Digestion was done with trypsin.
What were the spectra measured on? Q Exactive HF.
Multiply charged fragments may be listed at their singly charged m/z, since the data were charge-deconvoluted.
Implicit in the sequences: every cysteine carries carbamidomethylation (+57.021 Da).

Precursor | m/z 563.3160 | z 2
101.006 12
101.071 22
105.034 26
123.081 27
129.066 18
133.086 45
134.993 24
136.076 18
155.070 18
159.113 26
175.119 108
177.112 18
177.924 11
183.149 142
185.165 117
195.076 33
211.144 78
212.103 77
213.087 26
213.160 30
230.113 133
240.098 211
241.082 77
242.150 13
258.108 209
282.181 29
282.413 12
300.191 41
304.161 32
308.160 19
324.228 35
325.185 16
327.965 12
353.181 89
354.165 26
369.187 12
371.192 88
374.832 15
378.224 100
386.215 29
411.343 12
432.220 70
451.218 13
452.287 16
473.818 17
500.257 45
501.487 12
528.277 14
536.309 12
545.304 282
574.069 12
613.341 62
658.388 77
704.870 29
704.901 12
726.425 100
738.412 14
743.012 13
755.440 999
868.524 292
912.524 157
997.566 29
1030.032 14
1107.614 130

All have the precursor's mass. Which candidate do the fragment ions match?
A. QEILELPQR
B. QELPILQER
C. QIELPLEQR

B fits best. How many b and y ions match? 7 for A, 11 for B and 8 for C.

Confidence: 99%
Fragment matches:
* 101.07 = a1
* 175.12 = y1
* 183.15 = internal-LP-CO
* 211.14 = internal-LP
* 230.11 = a2
* 240.10 = b2-H2O
* 241.08 = b2-NH3
* 242.15 = internal-LQ
* 258.11 = b2
* 304.16 = y2
* 324.23 = internal-LPI
* 353.18 = b3-H2O
* 354.17 = b3-NH3
* 371.19 = b3
* 378.22 = y6++
* 432.22 = y3
* 451.22 = b4-NH3
* 452.29 = internal-PILQ
* 528.28 = y4-NH3
* 545.30 = y4
* 658.39 = y5
* 738.41 = y6-NH3
* 755.44 = y6
* 868.52 = y7
* 997.57 = y8